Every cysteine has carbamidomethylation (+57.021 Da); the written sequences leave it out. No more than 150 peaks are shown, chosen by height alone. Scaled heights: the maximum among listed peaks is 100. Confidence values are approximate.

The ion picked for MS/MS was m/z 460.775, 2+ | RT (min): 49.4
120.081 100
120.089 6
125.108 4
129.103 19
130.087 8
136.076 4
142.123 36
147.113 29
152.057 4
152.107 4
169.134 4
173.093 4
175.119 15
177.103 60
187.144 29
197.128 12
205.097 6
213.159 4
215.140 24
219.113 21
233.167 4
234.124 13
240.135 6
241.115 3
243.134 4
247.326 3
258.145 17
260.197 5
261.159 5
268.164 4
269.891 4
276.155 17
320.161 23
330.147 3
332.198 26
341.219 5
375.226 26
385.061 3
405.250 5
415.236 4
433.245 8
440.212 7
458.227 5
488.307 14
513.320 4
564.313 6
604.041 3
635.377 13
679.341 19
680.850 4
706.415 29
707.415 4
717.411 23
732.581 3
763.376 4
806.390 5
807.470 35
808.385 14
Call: ITAFIVEK - 99%
Modifications: none
Chemical formula: C44H73N9O12
Residues whose order the peaks leave open: none
Explained peaks:
147.113 → y1
276.155 → y2
375.226 → y3
488.307 → y4
635.377 → y5
706.415 → y6
807.470 → y7
215.140 → b2
433.245 → b4
129.103 → y1-H2O
130.087 → y1-NH3
258.145 → y2-H2O
197.128 → b2-H2O
268.164 → b3-H2O
415.236 → b4-H2O
187.144 → a2
405.250 → a4
173.093 → int TA
213.159 → int IV
219.113 → int AF
233.167 → int FI-CO
261.159 → int FI
320.161 → int TAF
332.198 → int AFI
120.081 → imm. F
707.415 → y6 M+1

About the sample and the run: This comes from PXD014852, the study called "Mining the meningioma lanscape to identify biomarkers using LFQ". The biological source of the sample is Homo sapiens. Snap-frozen tissue washed in PBS, lysed in 8 M urea with sonication, trypsin digested, C18 cleanup; 1 µg peptides on nano-LC Q Exactive, 240 min gradient, label-free DDA. Conditions of this sample: material: brain tumor tissue; clinical group: meningioma. Protease used: trypsin. MS instrument: Q Exactive | fragmentation: HCD.